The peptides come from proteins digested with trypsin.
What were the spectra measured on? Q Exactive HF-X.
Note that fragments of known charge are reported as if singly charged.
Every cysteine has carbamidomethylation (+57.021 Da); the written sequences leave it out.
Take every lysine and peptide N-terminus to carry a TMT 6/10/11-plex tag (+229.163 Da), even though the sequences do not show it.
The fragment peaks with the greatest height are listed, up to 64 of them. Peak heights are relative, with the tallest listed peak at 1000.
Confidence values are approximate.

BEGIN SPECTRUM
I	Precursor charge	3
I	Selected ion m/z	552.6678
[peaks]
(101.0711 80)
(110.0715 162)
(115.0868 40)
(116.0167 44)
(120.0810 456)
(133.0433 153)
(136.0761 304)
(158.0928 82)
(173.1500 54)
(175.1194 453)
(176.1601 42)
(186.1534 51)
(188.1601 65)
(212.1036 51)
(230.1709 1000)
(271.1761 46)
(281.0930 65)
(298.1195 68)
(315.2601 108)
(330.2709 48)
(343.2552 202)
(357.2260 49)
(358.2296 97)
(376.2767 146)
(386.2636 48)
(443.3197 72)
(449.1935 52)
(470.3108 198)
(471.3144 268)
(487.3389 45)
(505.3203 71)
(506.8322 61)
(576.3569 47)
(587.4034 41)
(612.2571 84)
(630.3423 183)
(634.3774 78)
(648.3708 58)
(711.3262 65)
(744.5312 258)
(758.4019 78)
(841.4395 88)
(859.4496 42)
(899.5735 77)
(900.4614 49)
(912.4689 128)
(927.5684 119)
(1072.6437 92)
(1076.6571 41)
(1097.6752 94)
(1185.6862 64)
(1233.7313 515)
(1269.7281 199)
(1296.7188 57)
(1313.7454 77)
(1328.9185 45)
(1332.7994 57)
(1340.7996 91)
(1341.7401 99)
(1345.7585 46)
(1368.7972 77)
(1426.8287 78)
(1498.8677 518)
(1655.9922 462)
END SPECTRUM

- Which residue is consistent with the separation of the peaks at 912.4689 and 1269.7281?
  A residue mass of 357.2579, that of lysine (K) with a TMT 6/10/11-plex tag, matches the observed gap of 357.2592.

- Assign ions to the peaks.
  {"immonium Q": 101.0711, "immonium Y": 136.0761, "y1-NH3": 158.0928, "y1": 175.1194, "tag ion": 230.1709, "y2-NH3": 271.1761, "a1": 315.2601, "b1": 343.2552, "a2": 443.3197, "b2": 471.3144, "b3": 634.3774, "y8-H2O 2+": 648.3708, "y4": 744.5312, "b5": 912.4689, "y7": 1185.6862, "b6": 1269.7281, "y8-NH3": 1296.7188, "y8": 1313.7454, "a7": 1340.7996, "b7": 1368.7972, "precursor": 1655.9922}

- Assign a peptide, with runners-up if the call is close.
  1) LQYYDKVLR (firm, 99%)

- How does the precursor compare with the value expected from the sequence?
  Theoretical m/z 552.6677; mass error +0.2 ppm.